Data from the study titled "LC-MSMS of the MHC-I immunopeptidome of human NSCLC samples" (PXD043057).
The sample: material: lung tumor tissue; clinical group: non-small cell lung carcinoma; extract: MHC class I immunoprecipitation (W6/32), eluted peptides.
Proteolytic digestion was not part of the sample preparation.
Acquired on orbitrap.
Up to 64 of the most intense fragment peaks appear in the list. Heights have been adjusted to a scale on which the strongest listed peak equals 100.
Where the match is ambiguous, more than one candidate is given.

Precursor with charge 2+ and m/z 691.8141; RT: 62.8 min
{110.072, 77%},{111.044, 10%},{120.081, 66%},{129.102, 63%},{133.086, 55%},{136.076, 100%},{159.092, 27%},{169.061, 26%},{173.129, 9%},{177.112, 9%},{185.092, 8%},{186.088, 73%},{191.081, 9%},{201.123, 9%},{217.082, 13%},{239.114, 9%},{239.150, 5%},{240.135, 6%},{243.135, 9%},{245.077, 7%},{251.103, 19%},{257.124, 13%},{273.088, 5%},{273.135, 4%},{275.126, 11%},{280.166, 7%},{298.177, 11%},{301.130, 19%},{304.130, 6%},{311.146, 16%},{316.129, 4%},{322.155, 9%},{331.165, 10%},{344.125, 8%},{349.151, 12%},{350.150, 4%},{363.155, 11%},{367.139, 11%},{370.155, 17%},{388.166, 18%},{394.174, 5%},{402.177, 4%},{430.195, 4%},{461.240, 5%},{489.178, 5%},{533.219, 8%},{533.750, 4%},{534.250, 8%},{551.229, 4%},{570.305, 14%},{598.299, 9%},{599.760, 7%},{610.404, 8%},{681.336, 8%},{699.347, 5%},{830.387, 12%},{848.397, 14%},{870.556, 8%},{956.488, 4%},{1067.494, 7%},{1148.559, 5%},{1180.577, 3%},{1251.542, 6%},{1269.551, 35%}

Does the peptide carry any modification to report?
Modifications to report: none.

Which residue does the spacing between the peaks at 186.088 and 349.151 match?
Gap: 163.063 | Match: tyrosine (Y) | Residue mass: 163.063

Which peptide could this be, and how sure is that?
GQYWPSIYHTM
ID confidence: 99%
Could also be: none in contention

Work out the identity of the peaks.
- 251.103: y2
- 388.166: y3
- 551.229: y4
- 848.397: y7
- 186.088: b2
- 349.151: b3
- 370.155: y3-H2O
- 533.219: y4-H2O
- 830.387: y7-H2O
- 169.061: b2-NH3
- 173.129: internal-SI-CO
- 185.092: internal-PS
- 201.123: internal-SI
- 239.114: internal-HT
- 273.135: internal-YH-CO
- 280.166: internal-PSI-H2O
- 298.177: internal-PSI
- 301.130: internal-YH
- 322.155: internal-YW-CO
- 350.150: internal-YW
- 402.177: internal-YHT
- 461.240: internal-PSIY
- 598.299: internal-PSIYH
- 699.347: internal-PSIYHT
- 110.072: Imm-H
- 136.076: Imm-Y
- 159.092: Imm-W

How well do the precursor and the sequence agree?
theoretical_mz=691.8135; error=+0.8 ppm.

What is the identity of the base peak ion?
That peak, m/z 136.076, is Imm-Y: the immonium ion of tyrosine.